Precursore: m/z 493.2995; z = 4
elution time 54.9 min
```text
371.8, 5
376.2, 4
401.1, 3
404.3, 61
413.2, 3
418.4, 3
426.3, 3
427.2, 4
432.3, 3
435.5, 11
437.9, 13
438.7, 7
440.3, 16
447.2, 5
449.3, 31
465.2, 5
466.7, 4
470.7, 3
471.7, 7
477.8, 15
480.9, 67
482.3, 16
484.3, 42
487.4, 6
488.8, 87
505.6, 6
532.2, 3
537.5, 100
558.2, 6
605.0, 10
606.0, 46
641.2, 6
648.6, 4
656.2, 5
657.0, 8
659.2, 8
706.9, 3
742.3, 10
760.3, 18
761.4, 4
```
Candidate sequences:
#1 (tmt)-WAATTHIFRPLAK(tmt) | 99%
Modifications: a TMT 6/10/11-plex tag on the N-terminus and a TMT 6/10/11-plex tag on K13; Calculated monoisotopic mass: 1969.1667 Da; Precursor error: +1.1 ppm; Cleavages seen: 7 of 12; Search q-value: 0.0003; Precursor neutral mass: 1969.169 Da; Order not shown by the fragments: W1-A3, F8-L11
Assignments: 537.5 is y7++ | 488.8 is precursor-H2O++++ | 480.9 is y6++ | 404.3 is y8+++ | 606.0 is y8++ | 449.3 is b6++ | 760.3 is b5 | 440.3 is b6-H2O++ | 437.9 is y9+++ | 742.3 is b5-H2O or y11++ | 659.2 is b4 | 558.2 is b3 | 641.2 is b4-H2O | 447.2 is y2 | 761.4 is b5 M+1 | 376.2 is y1 | 706.9 is y10++

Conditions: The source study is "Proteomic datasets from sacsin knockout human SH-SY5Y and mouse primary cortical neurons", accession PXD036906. The origin of the sample is Mus musculus. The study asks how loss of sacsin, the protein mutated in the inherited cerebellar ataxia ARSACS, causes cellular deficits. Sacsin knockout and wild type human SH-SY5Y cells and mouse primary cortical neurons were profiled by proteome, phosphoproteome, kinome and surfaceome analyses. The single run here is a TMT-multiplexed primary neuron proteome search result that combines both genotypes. Peptides were produced with trypsin as the protease. The data were collected using CID fragmentation. Fragment masses are of low resolution, good to about 0.5 m/z.